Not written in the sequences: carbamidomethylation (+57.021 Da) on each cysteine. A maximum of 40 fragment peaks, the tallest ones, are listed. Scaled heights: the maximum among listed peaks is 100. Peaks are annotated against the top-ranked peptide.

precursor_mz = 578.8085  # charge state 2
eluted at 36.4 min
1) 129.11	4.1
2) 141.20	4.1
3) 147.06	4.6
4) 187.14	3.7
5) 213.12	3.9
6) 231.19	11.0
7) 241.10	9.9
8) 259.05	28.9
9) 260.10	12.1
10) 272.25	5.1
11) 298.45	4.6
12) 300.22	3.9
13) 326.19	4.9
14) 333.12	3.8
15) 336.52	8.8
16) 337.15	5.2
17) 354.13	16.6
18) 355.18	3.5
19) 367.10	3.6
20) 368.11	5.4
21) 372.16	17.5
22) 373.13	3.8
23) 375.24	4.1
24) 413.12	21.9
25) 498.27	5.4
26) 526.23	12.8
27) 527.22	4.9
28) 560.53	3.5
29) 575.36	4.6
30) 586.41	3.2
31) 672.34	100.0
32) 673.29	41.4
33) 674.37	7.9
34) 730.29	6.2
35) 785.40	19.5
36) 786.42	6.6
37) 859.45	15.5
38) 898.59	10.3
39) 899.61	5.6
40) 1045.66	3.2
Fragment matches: 129.11 -> y(1)-H2O, 147.06 -> y(1), 231.19 -> a(2), 241.10 -> b(2)-H2O, 259.05 -> b(2), 336.52 -> y(6)²⁺, 354.13 -> b(3)-H2O, 355.18 -> b(3)-H2O+i, 372.16 -> b(3), 373.13 -> b(3)+i, 375.24 -> y(3), 575.36 -> y(5), 672.34 -> y(6), 673.29 -> y(6)+i, 785.40 -> y(7), 786.42 -> y(7)+i, 898.59 -> y(8), 899.61 -> y(8)+i
Rank 1: EELLPAQ[Deamidated]DIK
Estimated probability: 98%
Modified residues: deamidation on Q7; Chemical formula: C51H85N11O19; Precursor mass error: +0.1 ppm; Explained intensity: 67%; Backbone bonds with an ion: 6 of 9; Protein: Complement factor B (CFB, P00751); Position in protein: 620-629; Neutral mass: 1155.602 Da; Order taken from the database: A6-Q7, D8-I9

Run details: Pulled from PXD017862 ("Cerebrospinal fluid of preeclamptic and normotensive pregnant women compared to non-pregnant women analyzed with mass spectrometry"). The sample analysed here came from Homo sapiens. Recorded for this sample: material: cerebrospinal fluid. The proteins underwent trypsin digestion. Instrument: Orbitrap Fusion Lumos, HCD. Fragment m/z values are accurate only to about 0.5.